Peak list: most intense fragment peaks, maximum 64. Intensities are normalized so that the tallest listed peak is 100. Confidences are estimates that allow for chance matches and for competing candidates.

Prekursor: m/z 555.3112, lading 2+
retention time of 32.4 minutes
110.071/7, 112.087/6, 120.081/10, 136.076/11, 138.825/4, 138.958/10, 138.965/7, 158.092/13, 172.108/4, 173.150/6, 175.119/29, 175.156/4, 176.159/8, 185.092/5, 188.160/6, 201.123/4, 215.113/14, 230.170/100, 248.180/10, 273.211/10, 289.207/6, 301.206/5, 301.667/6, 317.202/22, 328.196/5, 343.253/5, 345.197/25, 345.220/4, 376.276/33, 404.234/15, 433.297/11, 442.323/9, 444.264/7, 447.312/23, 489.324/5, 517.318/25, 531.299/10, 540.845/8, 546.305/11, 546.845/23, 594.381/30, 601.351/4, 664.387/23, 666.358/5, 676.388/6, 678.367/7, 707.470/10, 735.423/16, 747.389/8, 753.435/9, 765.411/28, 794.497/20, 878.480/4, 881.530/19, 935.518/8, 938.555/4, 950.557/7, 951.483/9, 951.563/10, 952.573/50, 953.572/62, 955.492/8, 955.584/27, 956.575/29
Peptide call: [+229.1629]-DVSFSLGR (confidence 99%)
Mods: a TMT 6/10/11-plex tag on the N-terminus | Chemical formula: C46[13C]4H81N12[15N]O15 | Theoretical neutral mass: 1108.6080 Da | Error: -0.1 ppm | Matched intensity: 30% | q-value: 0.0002 | Organism: Oceanidesulfovibrio marinus | Observed mass: 1108.608 Da | Residues the ladder does not order: none
What each peak is:
y1 175.119
y3 345.220
y6 666.358
b1 345.197
b2 444.264
b3 531.299
b4 678.367
b6 878.480
y1-NH3 158.092
y2-NH3 215.113
y3-NH3 328.196
b5-H2O 747.389
a1 317.202
p-H2O²⁺ 546.305
imm. R-NH3 112.087
imm. F 120.081
whole tag 230.170

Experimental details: Sample from Oceanidesulfovibrio marinus. Recorded for this sample: run type: fraction series; strain: CS1; material: cells. The digest was prepared with trypsin. Spectra were acquired by HCD fragmentation; the instrument was Q Exactive Plus.